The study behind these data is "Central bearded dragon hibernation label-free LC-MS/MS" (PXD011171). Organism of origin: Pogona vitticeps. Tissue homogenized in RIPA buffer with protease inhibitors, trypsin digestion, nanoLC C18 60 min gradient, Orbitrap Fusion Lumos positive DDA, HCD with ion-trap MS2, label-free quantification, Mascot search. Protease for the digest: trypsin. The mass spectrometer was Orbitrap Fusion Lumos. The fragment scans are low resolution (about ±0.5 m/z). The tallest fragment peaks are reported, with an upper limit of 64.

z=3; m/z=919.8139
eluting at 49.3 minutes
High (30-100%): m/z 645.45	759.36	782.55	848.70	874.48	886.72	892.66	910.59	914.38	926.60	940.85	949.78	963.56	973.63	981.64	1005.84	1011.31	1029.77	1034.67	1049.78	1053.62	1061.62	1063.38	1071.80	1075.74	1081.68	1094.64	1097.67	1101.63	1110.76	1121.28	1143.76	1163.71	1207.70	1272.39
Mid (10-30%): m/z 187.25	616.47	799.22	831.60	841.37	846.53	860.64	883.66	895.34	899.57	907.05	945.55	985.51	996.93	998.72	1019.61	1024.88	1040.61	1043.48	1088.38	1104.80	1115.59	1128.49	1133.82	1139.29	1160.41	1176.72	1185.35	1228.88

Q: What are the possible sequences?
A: TLSSKVEDLSTC(+57.02)NDLIAKHGTALQR [0.99]

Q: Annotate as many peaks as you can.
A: a2 = 187.25; b6 = 616.47; y6 = 645.45; y7 = 782.55; y14²⁺ = 799.22; y23³⁺ = 848.70; b8 = 860.64; y8 = 910.59; a9 = 945.55; y17²⁺ = 949.78; b9 = 973.63; y9 = 981.64; y19²⁺ = 1071.80; y10 = 1094.64; y20²⁺ = 1121.28; y21²⁺ = 1185.35; y11 = 1207.70; y22²⁺ = 1228.88; y23²⁺ = 1272.39

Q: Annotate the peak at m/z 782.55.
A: The ion y7 gives the peak at m/z 782.55; it corresponds to the last 7 residues (HGTALQR), charge 1+.

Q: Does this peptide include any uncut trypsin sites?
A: Yes; the enzyme missed 2, after K5 and K18.